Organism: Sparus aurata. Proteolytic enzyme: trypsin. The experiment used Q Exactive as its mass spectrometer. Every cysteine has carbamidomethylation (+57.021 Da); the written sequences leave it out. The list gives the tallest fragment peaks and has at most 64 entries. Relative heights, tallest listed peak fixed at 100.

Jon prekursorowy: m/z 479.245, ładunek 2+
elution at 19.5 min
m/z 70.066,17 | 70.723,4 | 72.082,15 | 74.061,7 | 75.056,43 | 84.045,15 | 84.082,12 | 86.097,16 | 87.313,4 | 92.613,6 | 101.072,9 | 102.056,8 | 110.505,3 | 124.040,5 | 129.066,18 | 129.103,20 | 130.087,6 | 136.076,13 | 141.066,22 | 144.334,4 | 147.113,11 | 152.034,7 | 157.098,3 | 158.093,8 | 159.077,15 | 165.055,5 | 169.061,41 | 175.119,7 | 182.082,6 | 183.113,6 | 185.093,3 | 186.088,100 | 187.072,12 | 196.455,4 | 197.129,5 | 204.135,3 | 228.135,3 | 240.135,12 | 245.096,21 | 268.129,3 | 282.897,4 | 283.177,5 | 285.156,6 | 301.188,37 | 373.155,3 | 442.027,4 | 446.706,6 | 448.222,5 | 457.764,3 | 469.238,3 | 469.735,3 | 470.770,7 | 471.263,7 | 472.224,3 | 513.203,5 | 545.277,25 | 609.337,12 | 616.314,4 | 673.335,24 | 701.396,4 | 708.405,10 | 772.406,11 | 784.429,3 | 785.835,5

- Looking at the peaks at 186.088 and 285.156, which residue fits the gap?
  Delta = 99.068; match: valine (V) (residue mass 99.068).

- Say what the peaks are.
  147.11 = y1 +K, 204.14 = y2 +G, 301.19 = y3 +P, 448.22 = y4 +M[Oxidation], 545.28 = y5 +P, 616.31 = y6 +A, 673.34 = y7 +G, 772.41 = y8 +V, 186.09 = b2 +GQ, 285.16 = b3 +V, 129.10 = y1-18, 130.09 = y1-17, 283.18 = y3-18, 609.34 = y7-64, 708.41 = y8-64, 169.06 = b2-17, 268.13 = b3-17, 158.09 = a2, 129.07 = internal GA, 157.10 = internal VG, 228.14 = internal QV, 245.10 = internal PM[Oxidation], 373.16 = internal GAPM[Oxidation], 70.07 = immonium P, 72.08 = immonium V, 84.05 = immonium Q-17, 84.08 = immonium K-17, 101.07 = immonium Q

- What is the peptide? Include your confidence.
  GQVGAPM[Oxidation]PGK
Probability correct: 0.99

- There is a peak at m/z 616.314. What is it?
  The m/z 616.314 peak is y6, meaning the last 6 residues (APMPGK), charge 1+.

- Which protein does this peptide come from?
  Pyruvate carboxylase (PC, A0A671YZ76), residues 1117 to 1126.

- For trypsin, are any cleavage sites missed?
  It has none.

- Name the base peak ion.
  m/z 186.088 is due to b2, that is, the first 2 residues (GQ), charge 1+.